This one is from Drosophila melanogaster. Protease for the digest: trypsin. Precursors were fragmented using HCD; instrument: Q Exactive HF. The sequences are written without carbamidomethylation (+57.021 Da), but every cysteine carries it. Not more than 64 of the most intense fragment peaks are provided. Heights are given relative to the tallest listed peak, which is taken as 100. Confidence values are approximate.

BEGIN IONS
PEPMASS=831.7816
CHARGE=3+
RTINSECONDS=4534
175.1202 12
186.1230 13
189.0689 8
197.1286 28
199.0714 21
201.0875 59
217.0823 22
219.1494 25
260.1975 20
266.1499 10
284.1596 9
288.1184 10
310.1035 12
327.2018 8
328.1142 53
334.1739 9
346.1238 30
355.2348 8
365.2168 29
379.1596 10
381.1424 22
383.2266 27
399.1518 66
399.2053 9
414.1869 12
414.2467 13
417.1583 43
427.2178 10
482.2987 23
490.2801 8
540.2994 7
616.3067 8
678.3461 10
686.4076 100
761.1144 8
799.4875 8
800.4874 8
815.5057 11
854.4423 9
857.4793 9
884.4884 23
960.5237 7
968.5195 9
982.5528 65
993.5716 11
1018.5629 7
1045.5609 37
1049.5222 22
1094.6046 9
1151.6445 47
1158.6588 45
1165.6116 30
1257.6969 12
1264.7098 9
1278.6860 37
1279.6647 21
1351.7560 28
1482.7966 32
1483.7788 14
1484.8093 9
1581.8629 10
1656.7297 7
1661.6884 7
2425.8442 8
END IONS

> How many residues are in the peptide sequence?
It has 24 residues.

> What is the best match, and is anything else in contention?
1. ESEAIPVSVVMSLGTGHIPVTELK, 99%

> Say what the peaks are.
y2	260.1975
y4	490.2801
y6	686.4076
y7	799.4875
y9	993.5716
y10	1094.6046
y11	1151.6445
y12	1264.7098
y13	1351.7560
y14	1482.7966
y15	1581.8629
y17^2	884.4884
y19^2	982.5528
b2	217.0823
b3	346.1238
b4	417.1583
b2-H2O	199.0714
b3-H2O	328.1142
b4-H2O	399.1518
internal PV	197.1286
internal EA	201.0875
internal PVS-H2O	266.1499
internal PVS	284.1596
internal SEA	288.1184
internal PVSV	383.2266
internal PVTE	427.2178
internal PVSVV	482.2987
internal PVTEL	540.2994

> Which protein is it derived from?
phospholipase A2 (CG6718, Q29R25), residues 764 to 787 (other genes whose proteins hold it: 1).

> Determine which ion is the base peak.
The annotation at m/z 686.4076 is y6, which stands for the last 6 residues (PVTELK), charge 1+.

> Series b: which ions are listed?
b2, b3 and b4.

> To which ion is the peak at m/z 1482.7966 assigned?
The ion y14 gives the peak at m/z 1482.7966; it corresponds to the last 14 residues (MSLGTGHIPVTELK), charge 1+.